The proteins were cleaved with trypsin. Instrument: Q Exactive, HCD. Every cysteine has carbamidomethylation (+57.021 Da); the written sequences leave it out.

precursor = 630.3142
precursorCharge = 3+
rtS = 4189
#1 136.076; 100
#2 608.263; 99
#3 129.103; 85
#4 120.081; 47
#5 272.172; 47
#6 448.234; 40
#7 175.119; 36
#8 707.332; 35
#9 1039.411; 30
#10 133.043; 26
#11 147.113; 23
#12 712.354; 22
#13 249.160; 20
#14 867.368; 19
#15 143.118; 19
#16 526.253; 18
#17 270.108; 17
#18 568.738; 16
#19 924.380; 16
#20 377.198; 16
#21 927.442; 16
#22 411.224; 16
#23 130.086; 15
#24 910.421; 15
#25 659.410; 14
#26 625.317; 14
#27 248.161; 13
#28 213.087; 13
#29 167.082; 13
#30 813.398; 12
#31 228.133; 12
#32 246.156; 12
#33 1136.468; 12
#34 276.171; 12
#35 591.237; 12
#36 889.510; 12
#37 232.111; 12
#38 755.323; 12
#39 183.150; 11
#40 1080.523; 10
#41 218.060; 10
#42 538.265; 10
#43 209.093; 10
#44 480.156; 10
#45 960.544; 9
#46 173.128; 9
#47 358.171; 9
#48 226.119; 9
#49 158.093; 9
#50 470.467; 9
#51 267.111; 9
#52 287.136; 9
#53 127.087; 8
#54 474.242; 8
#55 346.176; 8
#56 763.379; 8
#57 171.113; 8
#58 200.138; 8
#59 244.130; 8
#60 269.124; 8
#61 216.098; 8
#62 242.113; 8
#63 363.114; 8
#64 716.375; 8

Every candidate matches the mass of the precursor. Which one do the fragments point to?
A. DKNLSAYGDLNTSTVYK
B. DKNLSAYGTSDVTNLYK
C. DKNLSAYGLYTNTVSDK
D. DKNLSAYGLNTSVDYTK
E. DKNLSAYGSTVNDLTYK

Option D.

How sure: high, 99%
Peaks accounted for: immonium Y = 136.076, y1-H2O = 129.103, y1 = 147.113, y6 = 712.354, y4 = 526.253, y8 = 927.442, y3 = 411.224, y1-NH3 = 130.086, y8-NH3 = 910.421, y5 = 625.317, y2 = 248.161, y7 = 813.398, y10-NH3 = 1080.523, b3 = 358.171, b2-H2O = 226.119, b2 = 244.130